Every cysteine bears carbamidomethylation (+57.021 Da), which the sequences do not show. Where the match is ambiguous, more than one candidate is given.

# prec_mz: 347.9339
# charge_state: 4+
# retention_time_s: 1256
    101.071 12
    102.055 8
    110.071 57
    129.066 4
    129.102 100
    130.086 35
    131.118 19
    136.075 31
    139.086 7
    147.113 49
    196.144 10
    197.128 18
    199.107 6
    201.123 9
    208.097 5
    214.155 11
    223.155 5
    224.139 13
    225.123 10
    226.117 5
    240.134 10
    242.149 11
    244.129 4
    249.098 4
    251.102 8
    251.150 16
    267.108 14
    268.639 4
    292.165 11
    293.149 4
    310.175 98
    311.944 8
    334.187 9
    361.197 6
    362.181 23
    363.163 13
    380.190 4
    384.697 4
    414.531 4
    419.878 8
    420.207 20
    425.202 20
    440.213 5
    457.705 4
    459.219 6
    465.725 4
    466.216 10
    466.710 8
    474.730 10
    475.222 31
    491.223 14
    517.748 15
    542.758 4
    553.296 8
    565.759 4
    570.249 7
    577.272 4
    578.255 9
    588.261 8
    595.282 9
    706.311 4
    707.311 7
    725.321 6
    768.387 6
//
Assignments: 101.071 imm Q, 102.055 imm E, 110.071 imm H, 129.102 y1-H2O, 130.086 y1-NH3, 136.075 imm Y, 147.113 y1, 214.155 a2, 223.155 internal LH-CO, 224.139 b2-H2O, 225.123 b2-NH3, 242.149 b2, 244.129 internal KD, 249.098 internal HE-H2O, 251.150 internal LH, 267.108 internal HE, 268.639 y4-NH3++, 292.165 y2-H2O, 293.149 y2-NH3, 310.175 y2, 362.181 internal LHE-H2O, 380.190 internal LHE, 384.697 y6++, 425.202 y3, 440.213 y7-H2O++, 459.219 internal SQKD, 517.748 y8++, 553.296 y4, 768.387 y6
Putative peptide: LQLHESQKDYK
Confidence: confident, 99%
Close rivals: none
Modifications: none; Error: -2.2 ppm; Intensity explained: 65%; Source protein: Src substrate cortactin (CTTN, Q14247); Residues: 256-266; Precursor neutral mass: 1387.706 Da; Order not shown by the fragments: L1-Q2, H4-E5, S6-Q7

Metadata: Sample: Homo sapiens. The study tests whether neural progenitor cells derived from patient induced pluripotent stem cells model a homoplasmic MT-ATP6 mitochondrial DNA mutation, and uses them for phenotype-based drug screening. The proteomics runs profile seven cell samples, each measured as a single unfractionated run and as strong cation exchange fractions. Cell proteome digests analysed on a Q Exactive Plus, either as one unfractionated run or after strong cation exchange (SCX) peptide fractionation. The digesting enzyme was trypsin. The spectra were recorded with HCD fragmentation.